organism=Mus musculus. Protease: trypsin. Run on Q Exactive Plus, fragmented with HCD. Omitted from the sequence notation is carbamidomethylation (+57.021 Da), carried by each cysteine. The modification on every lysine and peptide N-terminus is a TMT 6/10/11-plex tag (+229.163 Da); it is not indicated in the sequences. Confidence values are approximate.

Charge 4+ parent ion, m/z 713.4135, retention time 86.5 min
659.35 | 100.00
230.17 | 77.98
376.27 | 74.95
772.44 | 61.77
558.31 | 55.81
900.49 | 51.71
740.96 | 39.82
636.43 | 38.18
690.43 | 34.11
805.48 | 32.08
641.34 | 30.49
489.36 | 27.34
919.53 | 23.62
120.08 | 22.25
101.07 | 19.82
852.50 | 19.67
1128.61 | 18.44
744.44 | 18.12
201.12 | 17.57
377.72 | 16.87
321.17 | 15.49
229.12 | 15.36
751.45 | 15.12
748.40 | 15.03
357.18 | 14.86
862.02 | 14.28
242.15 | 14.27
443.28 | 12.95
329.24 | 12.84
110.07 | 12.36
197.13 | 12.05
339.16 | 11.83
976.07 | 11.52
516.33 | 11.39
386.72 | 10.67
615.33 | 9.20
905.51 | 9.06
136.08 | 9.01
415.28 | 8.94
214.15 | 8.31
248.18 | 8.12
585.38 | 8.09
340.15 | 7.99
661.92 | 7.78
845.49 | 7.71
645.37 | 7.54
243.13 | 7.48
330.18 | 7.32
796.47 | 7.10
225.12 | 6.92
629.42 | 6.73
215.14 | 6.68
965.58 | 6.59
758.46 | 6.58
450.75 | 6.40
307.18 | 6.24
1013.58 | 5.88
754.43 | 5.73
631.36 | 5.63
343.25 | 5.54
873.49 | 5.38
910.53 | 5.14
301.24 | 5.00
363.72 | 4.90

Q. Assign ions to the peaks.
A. imm Q at 101.07, imm F at 120.08, internal-TI-H2O at 197.13, internal-ID-CO at 201.12, internal-IQ-CO at 214.15, internal-TI at 215.14, internal-LE-H2O at 225.12, internal-ID at 229.12, whole tag at 230.17, internal-IQ at 242.15, internal-LE at 243.13, a1 at 301.24, b1 at 329.24, internal-QID at 357.18, y1 at 376.27, a2 at 415.28, b2 at 443.28, y2 at 489.36, internal-TGK at 516.33, b3 at 558.31, internal-TGKI at 629.42, a4 at 631.36, y3 at 636.43, b4-H2O at 641.34, internal-ETGK at 645.37, b4 at 659.35, y7^2 at 661.92, y8^2 at 690.43, y9^2 at 740.96, a5 at 744.44, y4 at 751.45, b5-H2O at 754.43, b5 at 772.44, y10-H2O^2 at 796.47, y10^2 at 805.48, y5 at 852.50, y11^2 at 862.02, b6 at 900.49, y12-H2O^2 at 910.53, y12^2 at 919.53, y6 at 965.58, y13^2 at 976.07, b7 at 1013.58, b8 at 1128.61

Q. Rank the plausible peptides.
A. VNDTIQIDLETGKITDFIK - 0.99

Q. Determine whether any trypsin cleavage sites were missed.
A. 1, namely after K13.